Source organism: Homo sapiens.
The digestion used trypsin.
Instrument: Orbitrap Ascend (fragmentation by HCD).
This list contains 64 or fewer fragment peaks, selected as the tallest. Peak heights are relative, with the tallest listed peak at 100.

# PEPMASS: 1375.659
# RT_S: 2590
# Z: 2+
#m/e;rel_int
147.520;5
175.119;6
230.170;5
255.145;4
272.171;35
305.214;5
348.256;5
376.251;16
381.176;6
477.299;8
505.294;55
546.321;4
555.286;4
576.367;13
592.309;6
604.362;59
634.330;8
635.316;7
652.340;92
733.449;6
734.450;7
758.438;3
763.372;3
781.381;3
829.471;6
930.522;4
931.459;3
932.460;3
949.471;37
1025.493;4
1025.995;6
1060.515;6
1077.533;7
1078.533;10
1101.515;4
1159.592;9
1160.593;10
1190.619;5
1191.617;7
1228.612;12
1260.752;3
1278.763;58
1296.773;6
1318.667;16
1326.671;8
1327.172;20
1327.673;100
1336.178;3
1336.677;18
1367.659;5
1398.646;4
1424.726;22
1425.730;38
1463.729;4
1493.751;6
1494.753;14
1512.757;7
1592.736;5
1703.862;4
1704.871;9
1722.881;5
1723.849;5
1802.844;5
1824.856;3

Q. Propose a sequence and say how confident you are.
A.
1. (+304.21)-AEVPGATGGDS(+79.97)PHLQPAEPPGEPR (confident)

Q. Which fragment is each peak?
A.
175.119	y1
255.145	y2-NH3
272.171	y2
305.214	whole tag
348.256	a1
376.251	b1
381.176	int. EPPG
477.299	a2
505.294	b2
555.286	y5
576.367	a3
604.362	b3
634.330	y6-H2O
635.316	y6-NH3
652.340	y6
758.438	b5
763.372	y7-H2O
781.381	y7
829.471	b6
930.522	b7
931.459	y9-H2O
932.460	y9-H2O isotope
949.471	y9
1077.533	y10
1159.592	b10
1160.593	b10 isotope
1190.619	y11
1191.617	y11 isotope
1228.612	b11-H3PO4
1326.671	precursor-H3PO4++
1327.172	precursor-H3PO4++ isotope
1327.673	y12
1424.726	y13
1493.751	y14-H3PO4
1703.862	b15-H3PO4

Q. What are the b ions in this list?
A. b1, b2, b3, b5, b6, b7 and b10.

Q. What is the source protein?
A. Myelin expression factor 2 (MYEF2, Q9P2K5), residues 7 to 30.